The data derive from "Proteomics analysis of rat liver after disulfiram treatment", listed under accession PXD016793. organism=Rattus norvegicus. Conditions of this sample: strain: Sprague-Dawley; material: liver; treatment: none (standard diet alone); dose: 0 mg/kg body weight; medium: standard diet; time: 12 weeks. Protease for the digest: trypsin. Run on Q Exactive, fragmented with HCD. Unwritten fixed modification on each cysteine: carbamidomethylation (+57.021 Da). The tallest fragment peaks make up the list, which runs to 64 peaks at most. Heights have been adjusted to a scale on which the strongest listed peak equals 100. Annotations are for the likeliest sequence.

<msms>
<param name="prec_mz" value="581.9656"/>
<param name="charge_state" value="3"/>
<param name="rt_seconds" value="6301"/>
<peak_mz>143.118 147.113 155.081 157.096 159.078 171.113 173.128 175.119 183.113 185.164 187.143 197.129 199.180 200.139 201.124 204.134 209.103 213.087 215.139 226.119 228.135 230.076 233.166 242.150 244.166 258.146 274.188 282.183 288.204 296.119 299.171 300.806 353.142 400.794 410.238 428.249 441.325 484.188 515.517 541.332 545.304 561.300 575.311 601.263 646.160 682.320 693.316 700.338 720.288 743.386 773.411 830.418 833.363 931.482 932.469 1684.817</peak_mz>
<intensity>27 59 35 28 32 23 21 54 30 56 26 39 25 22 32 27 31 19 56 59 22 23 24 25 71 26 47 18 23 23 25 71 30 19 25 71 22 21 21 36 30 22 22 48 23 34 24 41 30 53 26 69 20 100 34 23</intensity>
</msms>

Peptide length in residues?
A total of 17 residues.

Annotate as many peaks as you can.
m/z 147.113: y1+
m/z 157.096: y3-H2O++
m/z 244.166: y2+
m/z 410.238: y4-H2O+
m/z 428.249: y4+
m/z 484.188: b5-H2O+
m/z 541.332: y5+
m/z 601.263: b6+
m/z 682.320: b7-H2O+
m/z 700.338: b7+
m/z 743.386: y7+
m/z 830.418: y8+
m/z 931.482: y9+

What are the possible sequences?
MGPDTVVITSSDLPSPK - very strong

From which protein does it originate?
Pyridoxal kinase (Pdxk, O35331), residues 178 to 194 (not unique: other genes encoding it, 2).

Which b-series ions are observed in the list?
b6 and b7.

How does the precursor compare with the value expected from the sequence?
The calculated m/z comes out at 581.9660, for an error of -0.6 ppm.